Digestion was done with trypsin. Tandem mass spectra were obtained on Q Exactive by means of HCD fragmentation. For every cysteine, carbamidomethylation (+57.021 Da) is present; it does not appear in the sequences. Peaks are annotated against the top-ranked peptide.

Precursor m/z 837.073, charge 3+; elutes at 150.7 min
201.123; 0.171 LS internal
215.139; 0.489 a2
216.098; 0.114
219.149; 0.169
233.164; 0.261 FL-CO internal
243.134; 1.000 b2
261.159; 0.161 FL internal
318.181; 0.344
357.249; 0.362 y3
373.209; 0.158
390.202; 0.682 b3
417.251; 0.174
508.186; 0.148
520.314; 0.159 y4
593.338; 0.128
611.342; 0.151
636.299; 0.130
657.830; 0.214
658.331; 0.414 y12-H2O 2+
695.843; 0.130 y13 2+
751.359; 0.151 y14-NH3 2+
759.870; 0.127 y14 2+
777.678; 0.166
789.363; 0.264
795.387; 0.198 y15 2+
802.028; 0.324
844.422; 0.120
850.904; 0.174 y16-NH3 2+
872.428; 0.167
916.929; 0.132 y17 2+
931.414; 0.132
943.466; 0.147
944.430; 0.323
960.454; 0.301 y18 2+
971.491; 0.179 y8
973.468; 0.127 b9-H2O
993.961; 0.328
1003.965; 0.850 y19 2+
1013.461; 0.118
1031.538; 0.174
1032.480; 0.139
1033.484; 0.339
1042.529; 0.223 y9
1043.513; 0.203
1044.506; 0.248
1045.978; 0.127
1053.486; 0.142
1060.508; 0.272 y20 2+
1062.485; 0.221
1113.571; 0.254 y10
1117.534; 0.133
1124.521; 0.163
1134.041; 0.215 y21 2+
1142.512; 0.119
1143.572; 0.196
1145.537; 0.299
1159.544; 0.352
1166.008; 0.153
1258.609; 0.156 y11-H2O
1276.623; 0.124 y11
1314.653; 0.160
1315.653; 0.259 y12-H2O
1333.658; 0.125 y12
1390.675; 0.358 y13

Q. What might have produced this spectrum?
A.
- LEFLSSDQAQGGYAAANHEYPLK - secure, 99%

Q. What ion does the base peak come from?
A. The annotation at m/z 243.134 is b2, which stands for the first 2 residues (LE), charge 1+.

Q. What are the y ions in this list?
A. y3, y4, y8, y9, y10, y11, y12, y13, y14, y15, y17, y18, y19, y20 and y21.

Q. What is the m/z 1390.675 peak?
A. m/z: 1390.675 | Ion: y13 | Description: the last 13 residues (GGYAAANHEYPLK), charge 1+